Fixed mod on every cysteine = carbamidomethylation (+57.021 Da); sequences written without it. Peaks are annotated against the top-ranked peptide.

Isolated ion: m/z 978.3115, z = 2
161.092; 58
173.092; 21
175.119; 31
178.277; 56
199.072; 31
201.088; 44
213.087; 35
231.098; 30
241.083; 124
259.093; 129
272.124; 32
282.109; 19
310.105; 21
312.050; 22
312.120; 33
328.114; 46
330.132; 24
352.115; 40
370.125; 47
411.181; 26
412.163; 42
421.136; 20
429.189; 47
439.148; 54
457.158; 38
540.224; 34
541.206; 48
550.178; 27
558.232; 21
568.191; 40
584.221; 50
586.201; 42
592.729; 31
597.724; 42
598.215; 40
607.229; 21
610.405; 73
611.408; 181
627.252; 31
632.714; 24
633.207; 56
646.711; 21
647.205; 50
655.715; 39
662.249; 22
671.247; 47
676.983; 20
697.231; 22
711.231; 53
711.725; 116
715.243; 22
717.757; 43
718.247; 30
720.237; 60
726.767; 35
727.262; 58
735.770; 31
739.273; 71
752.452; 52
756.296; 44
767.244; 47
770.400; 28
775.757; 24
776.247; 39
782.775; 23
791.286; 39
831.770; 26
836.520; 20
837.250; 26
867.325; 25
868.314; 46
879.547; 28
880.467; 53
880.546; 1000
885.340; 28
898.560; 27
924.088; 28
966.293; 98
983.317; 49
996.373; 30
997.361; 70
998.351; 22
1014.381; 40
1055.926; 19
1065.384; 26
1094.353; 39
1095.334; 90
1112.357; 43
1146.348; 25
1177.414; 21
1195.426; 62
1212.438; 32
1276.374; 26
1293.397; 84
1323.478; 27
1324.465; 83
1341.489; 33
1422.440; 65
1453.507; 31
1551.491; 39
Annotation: 161.09: y2 +AA | 429.19: b3 +QYH | 558.23: b4 +E | 983.32: b7 +S(+79.97)EE | 1112.36: b8 +E | 272.12: y3-H2O | 411.18: b3-H2O | 412.16: b3-NH3 | 540.22: b4-H2O | 541.21: b4-NH3 | 627.25: b5-H3PO4 | 756.30: b6-H3PO4 | 837.25: b6-NH3 | 885.34: b7-H3PO4 | 966.29: b7-NH3 | 1014.38: b8-H3PO4 | 1094.35: b8-H2O | 1095.33: b8-NH3 | 655.72: b10-H3PO4²⁺ | 720.24: b11-H3PO4²⁺
Rank 1: QYHES(+79.97)EEES(+79.97)EEEEAA [almost certain]
Modifications: phosphorylation on S5 and phosphorylation on S9
Molecular formula: C72H104N18O42P2
Calculated monoisotopic mass: 1954.6031 Da
Matched intensity: 17%
Neutral mass: 1954.608 Da
Order not shown by the fragments: Q1-H3, S5-E7, S9-E13

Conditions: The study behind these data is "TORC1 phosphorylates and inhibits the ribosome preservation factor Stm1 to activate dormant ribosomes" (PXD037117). Species listed for the study: Saccharomyces cerevisiae and Homo sapiens. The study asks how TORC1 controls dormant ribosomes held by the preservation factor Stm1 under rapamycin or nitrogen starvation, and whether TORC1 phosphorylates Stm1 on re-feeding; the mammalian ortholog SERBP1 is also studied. Conditions of this sample: extract: phosphopeptides (Fe(III)-IMAC enrichment). Acquisition was done on Orbitrap Fusion Lumos.